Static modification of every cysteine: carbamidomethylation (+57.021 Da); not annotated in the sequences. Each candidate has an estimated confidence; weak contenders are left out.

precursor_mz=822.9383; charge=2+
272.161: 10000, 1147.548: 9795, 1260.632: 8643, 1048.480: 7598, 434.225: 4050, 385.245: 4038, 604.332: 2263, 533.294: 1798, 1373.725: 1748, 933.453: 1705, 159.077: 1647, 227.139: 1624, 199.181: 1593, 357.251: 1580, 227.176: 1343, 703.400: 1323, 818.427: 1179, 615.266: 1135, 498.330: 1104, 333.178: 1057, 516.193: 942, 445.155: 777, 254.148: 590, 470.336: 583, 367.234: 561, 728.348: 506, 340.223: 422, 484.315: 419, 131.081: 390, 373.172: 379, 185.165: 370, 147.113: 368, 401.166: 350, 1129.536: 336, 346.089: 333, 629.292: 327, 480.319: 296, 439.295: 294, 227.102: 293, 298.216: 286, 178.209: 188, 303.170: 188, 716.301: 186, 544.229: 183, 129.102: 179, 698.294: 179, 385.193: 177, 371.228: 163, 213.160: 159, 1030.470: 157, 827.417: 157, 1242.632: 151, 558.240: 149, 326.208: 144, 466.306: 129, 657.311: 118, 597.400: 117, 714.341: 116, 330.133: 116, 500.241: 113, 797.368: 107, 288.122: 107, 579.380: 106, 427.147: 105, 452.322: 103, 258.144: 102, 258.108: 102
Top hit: SALILVDDDVAVTGEK 99%
Theoretical neutral mass: 1643.8618 Da
Error: +0.2 ppm
Cleavages seen: 13 of 15
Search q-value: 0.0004
Order not fixed by the main ion series: S1-A2, G14-E15
Explained peaks:
  129.102 y1-H2O+
  131.081 a2+
  147.113 y1+
  159.077 b2+
  185.165 internal-LV-CO
  199.181 internal-LI-CO
  213.160 internal-LV
  227.176 internal-LI
  254.148 b3-H2O+
  258.144 y2-H2O+
  272.161 b3+
  288.122 internal-TGE
  298.216 internal-ALI
  330.133 internal-VDD
  333.178 y3+
  346.089 internal-DDD
  357.251 a4+
  367.234 b4-H2O+
  371.228 internal-VAVT
  385.245 b4+
  401.166 internal-DDVA
  434.225 y4+
  445.155 internal-VDDD
  470.336 a5+
  480.319 b5-H2O+
  498.330 b5+
  533.294 y5+
  597.400 b6+
  604.332 y6+
  703.400 y7+
  818.427 y8+
  933.453 y9+
  1030.470 y10-H2O+
  1048.480 y10+
  1129.536 y11-H2O+
  1147.548 y11+
  1242.632 y12-H2O+
  1260.632 y12+
  1373.725 y13+

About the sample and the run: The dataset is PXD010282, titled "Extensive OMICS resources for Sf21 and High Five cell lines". Species in the dataset: Spodoptera frugiperda and Trichoplusia ni. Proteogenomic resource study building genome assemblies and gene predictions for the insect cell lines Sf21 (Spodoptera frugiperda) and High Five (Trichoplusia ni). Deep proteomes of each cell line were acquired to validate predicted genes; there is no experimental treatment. Proteins were cut into peptides with trypsin. Fragment peaks have been charge-reduced to 1+ wherever their charge could be determined.